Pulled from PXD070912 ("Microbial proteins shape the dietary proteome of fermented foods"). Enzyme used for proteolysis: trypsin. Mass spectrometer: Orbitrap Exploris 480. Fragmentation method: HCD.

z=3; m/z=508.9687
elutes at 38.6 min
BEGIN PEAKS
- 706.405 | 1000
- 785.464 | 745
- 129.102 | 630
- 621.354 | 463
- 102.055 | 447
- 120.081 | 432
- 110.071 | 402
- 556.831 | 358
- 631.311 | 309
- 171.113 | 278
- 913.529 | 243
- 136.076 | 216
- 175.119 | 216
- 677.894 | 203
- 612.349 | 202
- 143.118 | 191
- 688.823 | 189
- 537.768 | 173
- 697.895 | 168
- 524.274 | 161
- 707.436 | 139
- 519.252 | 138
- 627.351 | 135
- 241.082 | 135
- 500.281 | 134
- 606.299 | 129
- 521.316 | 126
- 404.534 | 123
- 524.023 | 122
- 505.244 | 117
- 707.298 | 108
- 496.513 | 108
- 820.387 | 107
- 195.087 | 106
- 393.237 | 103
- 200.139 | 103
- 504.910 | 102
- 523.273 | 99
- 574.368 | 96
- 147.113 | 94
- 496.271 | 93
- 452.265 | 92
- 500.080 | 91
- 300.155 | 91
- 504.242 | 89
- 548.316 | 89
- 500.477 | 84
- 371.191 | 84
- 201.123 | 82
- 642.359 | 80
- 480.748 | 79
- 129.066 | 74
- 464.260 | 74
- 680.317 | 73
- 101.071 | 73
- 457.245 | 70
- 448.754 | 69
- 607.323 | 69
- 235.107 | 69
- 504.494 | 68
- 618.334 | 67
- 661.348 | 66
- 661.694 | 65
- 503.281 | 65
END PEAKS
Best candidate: IGIEAKQPNSAIRK - near certain
Modified residues: none | Matched intensity: 53% | Bonds covered: 9 of 13 | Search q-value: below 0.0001 | Precursor neutral mass: 1523.884 Da
Ion assignments: 101.071: Imm-Q, 102.055: Imm-E, 129.102: y1-H2O, 143.118: a2, 147.113: y1, 171.113: b2, 200.139: y3-NH3++, 300.155: internal GIE, 371.191: internal GIEA, 393.237: y7++, 448.754: y8-NH3++, 452.265: y12+++, 521.316: y9++, 548.316: y10-NH3++, 556.831: y10++, 574.368: y5, 612.349: y11-H2O++, 621.354: y11++, 677.894: y12++, 697.895: y13-NH3++, 706.405: y13++, 785.464: y7, 913.529: y8